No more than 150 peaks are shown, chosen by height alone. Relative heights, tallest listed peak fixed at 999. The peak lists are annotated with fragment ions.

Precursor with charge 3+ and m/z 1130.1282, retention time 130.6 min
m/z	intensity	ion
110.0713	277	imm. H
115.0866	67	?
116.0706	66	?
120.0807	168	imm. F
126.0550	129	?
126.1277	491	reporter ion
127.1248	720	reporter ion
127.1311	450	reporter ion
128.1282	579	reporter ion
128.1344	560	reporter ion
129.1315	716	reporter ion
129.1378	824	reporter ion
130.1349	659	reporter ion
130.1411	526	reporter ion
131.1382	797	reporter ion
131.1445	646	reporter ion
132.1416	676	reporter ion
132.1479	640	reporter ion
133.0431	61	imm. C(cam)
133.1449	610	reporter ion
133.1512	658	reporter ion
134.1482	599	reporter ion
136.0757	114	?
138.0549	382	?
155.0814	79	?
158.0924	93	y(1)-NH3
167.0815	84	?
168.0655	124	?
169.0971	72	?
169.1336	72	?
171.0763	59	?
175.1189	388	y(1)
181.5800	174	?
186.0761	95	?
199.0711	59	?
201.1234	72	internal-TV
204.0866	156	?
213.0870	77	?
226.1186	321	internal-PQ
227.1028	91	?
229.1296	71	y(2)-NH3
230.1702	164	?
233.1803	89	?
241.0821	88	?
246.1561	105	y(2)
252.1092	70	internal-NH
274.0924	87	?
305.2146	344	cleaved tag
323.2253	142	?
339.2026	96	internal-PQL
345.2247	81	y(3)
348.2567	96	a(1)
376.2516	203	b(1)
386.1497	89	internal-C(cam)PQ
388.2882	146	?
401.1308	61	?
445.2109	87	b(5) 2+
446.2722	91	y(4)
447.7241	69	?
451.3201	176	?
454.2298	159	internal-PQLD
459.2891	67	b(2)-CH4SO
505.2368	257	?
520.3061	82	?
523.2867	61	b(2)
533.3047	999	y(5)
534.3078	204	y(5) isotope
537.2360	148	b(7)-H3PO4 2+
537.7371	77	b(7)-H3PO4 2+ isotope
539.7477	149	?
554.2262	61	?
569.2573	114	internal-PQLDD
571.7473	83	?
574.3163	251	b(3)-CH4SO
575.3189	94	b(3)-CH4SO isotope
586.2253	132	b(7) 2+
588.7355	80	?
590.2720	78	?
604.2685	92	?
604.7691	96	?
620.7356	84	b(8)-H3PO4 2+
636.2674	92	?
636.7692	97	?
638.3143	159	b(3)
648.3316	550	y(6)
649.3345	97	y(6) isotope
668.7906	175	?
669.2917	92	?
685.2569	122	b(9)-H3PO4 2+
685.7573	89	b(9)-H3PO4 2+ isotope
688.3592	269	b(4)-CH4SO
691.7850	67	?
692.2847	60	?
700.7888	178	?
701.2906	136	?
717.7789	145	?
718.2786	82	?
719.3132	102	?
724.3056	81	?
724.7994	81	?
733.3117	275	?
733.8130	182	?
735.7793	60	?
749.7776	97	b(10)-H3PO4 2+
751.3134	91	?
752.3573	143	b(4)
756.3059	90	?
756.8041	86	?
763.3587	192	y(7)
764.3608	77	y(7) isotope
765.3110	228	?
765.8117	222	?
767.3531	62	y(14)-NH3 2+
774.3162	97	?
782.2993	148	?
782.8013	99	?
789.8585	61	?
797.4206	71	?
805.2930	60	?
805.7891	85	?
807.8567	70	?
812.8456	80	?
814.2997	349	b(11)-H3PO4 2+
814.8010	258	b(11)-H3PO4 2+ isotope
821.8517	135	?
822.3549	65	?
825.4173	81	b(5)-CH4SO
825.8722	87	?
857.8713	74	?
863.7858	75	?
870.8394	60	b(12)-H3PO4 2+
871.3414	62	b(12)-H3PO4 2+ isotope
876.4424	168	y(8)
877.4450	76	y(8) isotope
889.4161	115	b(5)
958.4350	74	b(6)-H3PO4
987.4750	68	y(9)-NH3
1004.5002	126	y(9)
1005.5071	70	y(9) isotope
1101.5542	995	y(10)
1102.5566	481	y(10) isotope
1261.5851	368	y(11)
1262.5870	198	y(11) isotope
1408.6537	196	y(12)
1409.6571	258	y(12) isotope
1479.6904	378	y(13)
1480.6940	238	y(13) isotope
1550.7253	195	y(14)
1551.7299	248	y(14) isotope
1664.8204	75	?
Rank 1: (tmtpro)-AM(ox)DNHS(ph)DS(ph)EEELAAFC(cam)PQLDDSTVAR
Match probability: 99%
Runners-up: none
Mods: a TMTpro tag on the N-terminus, oxidation on M2, phosphorylation on S6, phosphorylation on S8 and carbamidomethylation on C16
Molecular formula: C126[13C]7H209N35[15N]2O58P2S2
Theoretical neutral mass: 3387.3634 Da
Mass error: -0.2 ppm
Share of listed intensity explained: 74%
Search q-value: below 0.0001
From protein: Reticulophagy regulator 3 (RETREG3, Q86VR2)
Species: Homo sapiens
Measured neutral mass: 3387.363 Da
Order not shown by the fragments: S6-D7, S8-L12

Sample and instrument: The biological material was derived from Homo sapiens. Protease used: trypsin. Spectra were acquired by HCD fragmentation; the instrument was Orbitrap Fusion Lumos.